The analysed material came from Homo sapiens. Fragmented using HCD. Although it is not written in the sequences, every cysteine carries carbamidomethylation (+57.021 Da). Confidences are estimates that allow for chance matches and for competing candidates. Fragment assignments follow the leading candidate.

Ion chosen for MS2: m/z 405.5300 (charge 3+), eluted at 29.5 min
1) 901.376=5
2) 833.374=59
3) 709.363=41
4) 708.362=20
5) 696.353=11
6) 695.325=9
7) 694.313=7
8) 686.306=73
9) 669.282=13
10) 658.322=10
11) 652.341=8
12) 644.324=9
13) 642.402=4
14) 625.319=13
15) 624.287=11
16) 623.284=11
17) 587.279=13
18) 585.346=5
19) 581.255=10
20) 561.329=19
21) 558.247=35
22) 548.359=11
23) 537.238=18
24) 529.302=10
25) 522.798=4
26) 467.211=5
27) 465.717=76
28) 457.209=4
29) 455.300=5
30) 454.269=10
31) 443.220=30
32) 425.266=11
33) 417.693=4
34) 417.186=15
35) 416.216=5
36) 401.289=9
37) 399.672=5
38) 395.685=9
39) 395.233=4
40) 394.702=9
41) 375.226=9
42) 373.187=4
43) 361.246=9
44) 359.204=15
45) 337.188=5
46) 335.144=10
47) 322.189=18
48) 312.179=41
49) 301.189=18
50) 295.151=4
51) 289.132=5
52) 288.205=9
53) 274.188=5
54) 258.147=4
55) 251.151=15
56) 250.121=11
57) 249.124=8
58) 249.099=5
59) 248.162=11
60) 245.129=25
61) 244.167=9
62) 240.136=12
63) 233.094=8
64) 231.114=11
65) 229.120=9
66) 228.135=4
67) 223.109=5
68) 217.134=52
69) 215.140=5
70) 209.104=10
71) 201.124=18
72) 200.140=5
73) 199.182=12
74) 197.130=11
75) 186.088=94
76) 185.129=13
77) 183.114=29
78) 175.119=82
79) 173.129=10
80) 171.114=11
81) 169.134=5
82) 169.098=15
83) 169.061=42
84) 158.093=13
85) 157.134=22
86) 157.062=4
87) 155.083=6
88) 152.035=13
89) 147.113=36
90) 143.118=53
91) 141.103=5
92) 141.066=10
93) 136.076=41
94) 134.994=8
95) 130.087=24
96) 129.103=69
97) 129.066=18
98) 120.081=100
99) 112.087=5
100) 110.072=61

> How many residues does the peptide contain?
10 amino acid residues.

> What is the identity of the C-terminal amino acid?
It is arginine (R).

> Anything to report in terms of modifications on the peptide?
No, none.

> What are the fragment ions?
110.072 is H immonium | 112.087 is R-NH3 immonium | 120.081 is F immonium | 158.093 is a2 | 169.061 is b2-NH3 | 169.134 is int. VP-CO | 175.119 is y1 | 186.088 is b2 | 197.130 is int. VP | 200.140 is int. QV-CO | 217.134 is int. PF-CO | 228.135 is int. QV | 245.129 is int. PF | 295.151 is y2-NH3 | 312.179 is y2 | 335.144 is y5-NH3^2+ | 373.187 is int. PFQ | 443.220 is y3 | 457.209 is y7-NH3^2+ | 465.717 is y7^2+ | 558.247 is y4 | 669.282 is y5-NH3 | 686.306 is y5 | 833.374 is y6

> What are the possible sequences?
GQVPFQDMHR 0.99